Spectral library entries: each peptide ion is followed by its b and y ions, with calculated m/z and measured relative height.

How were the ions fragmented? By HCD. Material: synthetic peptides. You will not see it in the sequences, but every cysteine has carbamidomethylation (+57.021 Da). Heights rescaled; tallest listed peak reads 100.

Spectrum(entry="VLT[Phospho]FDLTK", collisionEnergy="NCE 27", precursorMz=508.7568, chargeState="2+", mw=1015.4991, x=[147.113, 213.160, 248.160, 361.245, 394.174, 459.223, 476.271, 623.340, 656.269, 804.354, 917.438], intensity=[26, 78, 14, 20, 14, 60, 23, 56, 5, 100, 52], assignment=["y1", "b2", "y2", "y3", "b3", "y7++", "y4", "y5", "b5", "y6", "y7"])

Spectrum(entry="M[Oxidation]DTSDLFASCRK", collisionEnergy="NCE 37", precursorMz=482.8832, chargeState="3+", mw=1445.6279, x=[147.113, 232.126, 263.070, 275.642, 303.214, 311.160, 364.117, 384.695, 441.237, 463.245, 498.750, 550.277, 566.176, 592.790, 621.314, 679.260, 768.382, 881.466, 996.493, 1083.525], intensity=[5, 1, 18, 11, 4, 13, 5, 18, 9, 14, 5, 67, 8, 2, 100, 2, 39, 6, 3, 2], assignment=["y1", "y3++", "b2", "y4++", "y2", "y5++", "b3", "y6++", "y7++", "y3", "y8++", "y4", "b5", "y10++", "y5", "b6", "y6", "y7", "y8", "y9"])

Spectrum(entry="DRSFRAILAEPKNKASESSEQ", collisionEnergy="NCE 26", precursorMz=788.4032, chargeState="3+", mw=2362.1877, x=[147.076, 272.135, 276.119, 363.151, 423.733, 450.183, 480.275, 515.793, 579.226, 580.315, 602.794, 666.258, 692.888, 733.374, 737.295, 749.910, 813.957, 849.476, 865.390, 892.992, 957.513, 1001.029, 1044.545, 1109.067, 1204.580], intensity=[65, 3, 12, 6, 6, 9, 6, 9, 6, 100, 6, 6, 29, 3, 9, 24, 53, 35, 9, 12, 32, 12, 12, 41, 15], assignment=["y1", "b2", "y2", "y3", "b7++", "y4", "b8++", "b9++", "y5", "b10++", "y11++", "y6", "b12++", "b6", "y7", "b13++", "b14++", "b15++", "y8", "b16++", "b17++", "b18++", "b19++", "b20++", "y11"])

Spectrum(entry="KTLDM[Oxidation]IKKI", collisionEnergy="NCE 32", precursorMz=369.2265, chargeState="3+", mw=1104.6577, x=[132.102, 230.150, 251.192, 260.197, 324.709, 343.234, 382.223, 388.292, 423.741, 438.765, 458.261, 489.289, 501.376, 648.411, 718.380, 763.438, 846.475, 876.522], intensity=[43, 7, 7, 100, 11, 7, 29, 86, 4, 29, 32, 18, 25, 21, 7, 79, 11, 7], assignment=["y1", "b2", "y4++", "y2", "y5++", "b3", "y6++", "y3", "b7++", "y7++", "b4", "y8++", "y4", "y5", "b6", "y6", "b7", "y7"])

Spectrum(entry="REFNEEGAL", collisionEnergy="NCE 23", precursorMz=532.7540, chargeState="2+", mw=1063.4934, x=[132.102, 203.139, 260.160, 286.151, 338.656, 403.177, 431.688, 433.219, 467.207, 547.262, 676.305, 805.348, 862.369, 933.406], intensity=[51, 16, 9, 1, 2, 15, 39, 3, 19, 6, 15, 32, 82, 100], assignment=["y1", "y2", "y3", "b2", "b5++", "b6++", "b7++", "b3", "b8++", "b4", "b5", "b6", "b7", "b8"])

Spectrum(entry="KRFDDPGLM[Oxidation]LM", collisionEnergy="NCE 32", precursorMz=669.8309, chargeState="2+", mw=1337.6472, x=[150.058, 263.142, 285.203, 408.704, 410.178, 465.246, 523.262, 538.763, 547.299, 595.305, 662.326, 677.336, 759.378, 816.400, 929.484, 1076.519, 1189.603], intensity=[8, 18, 3, 6, 11, 34, 2, 66, 16, 14, 100, 25, 3, 15, 39, 22, 2], assignment=["y1", "y2", "b2", "b7++", "y3", "b8++", "y4", "b9++", "b4", "b10++", "b5", "y6", "b6", "b7", "b8", "b9", "b10"])

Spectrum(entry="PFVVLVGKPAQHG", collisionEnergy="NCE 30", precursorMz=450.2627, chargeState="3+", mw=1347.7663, x=[213.098, 245.128, 255.127, 319.174, 341.157, 344.197, 347.685, 397.219, 412.194, 443.265, 453.761, 503.296, 509.247, 552.830, 556.349, 626.364, 637.342, 655.418, 694.363, 793.432, 906.516, 1005.584], intensity=[37, 43, 25, 3, 7, 44, 3, 10, 10, 38, 15, 17, 100, 11, 24, 11, 7, 3, 40, 26, 17, 8], assignment=["y2", "b2", "y5++", "y6++", "y3", "b3", "y7++", "y8++", "y4", "b4", "y9++", "y10++", "y5", "y11++", "b5", "y12++", "y6", "b6", "y7", "y8", "y9", "y10"])

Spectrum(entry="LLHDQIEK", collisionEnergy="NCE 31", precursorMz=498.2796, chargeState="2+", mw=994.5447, x=[147.113, 227.175, 240.134, 276.155, 364.234, 385.196, 389.239, 441.738, 479.261, 517.298, 607.320, 632.325, 720.404, 769.384, 849.446, 882.468], intensity=[16, 6, 3, 8, 9, 100, 3, 24, 4, 7, 12, 23, 6, 42, 4, 6], assignment=["y1", "b2", "b4++", "y2", "b3", "y6++", "y3", "y7++", "b4", "y4", "b5", "y5", "b6", "y6", "b7", "y7"])

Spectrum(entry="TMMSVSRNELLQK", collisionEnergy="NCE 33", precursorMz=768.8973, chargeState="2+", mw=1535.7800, x=[147.113, 233.095, 275.171, 364.136, 388.255, 451.168, 501.340, 518.731, 575.273, 587.333, 652.853, 718.373, 744.425, 793.370, 900.526, 907.412, 987.558, 1036.455, 1086.627, 1149.539, 1173.659, 1262.623, 1304.699, 1390.682], intensity=[48, 60, 45, 10, 27, 6, 9, 22, 4, 10, 28, 5, 4, 8, 6, 8, 28, 67, 15, 66, 38, 100, 39, 33], assignment=["y1", "b2", "y2", "b3", "y3", "b4", "y4", "b9++", "b10++", "y10++", "y11++", "y12++", "y6", "b7", "y7", "b8", "y8", "b9", "y9", "b10", "y10", "b11", "y11", "b12"])